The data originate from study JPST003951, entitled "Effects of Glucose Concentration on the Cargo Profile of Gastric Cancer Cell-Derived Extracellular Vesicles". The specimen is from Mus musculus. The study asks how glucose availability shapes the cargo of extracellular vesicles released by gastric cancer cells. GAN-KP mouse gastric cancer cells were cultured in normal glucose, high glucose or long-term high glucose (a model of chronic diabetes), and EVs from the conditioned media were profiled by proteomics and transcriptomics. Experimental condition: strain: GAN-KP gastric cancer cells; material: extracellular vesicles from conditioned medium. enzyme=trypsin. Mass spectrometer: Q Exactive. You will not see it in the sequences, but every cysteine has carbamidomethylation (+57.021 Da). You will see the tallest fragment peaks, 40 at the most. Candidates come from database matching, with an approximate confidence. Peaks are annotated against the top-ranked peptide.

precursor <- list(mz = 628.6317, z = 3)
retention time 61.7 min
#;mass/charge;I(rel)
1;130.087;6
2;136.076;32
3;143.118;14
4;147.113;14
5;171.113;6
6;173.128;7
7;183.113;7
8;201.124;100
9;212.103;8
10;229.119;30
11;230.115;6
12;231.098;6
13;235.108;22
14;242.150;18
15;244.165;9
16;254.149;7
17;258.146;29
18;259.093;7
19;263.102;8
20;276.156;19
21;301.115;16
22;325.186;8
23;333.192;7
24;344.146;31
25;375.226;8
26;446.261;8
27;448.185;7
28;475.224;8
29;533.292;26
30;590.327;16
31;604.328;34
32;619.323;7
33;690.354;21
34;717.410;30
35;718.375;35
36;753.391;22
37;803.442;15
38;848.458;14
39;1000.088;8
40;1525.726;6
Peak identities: 147.113 [y1] | 276.156 [y2] | 375.226 [y3] | 446.261 [y4] | 533.292 [y5] | 604.328 [y6] | 717.410 [y7] | 848.458 [y8] | 229.119 [b2] | 344.146 [b3] | 130.087 [y1-NH3] | 258.146 [y2-H2O] | 201.124 [a2] | 143.118 [internal AV-CO] | 171.113 [internal AV] | 212.103 [internal ASA-H2O] | 230.115 [internal ASA] | 235.108 [internal DF-CO] | 263.102 [internal DF] | 301.115 [internal AND] | 448.185 [internal DFAN]
Putative peptide: DLDFANDASSMLASAVEK (almost certain)
Molecular formula: C79H126N20O31S; Backbone bonds with an ion: 10 of 17; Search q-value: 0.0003; Source protein: Inositol 1,4,5-trisphosphate-gated calcium channel ITPR3 (Itpr3, P70227); Location: 441-458; Species: Mus musculus; Observed mass: 1882.873 Da; Residues the ladder does not order: D1-L2, F4-S10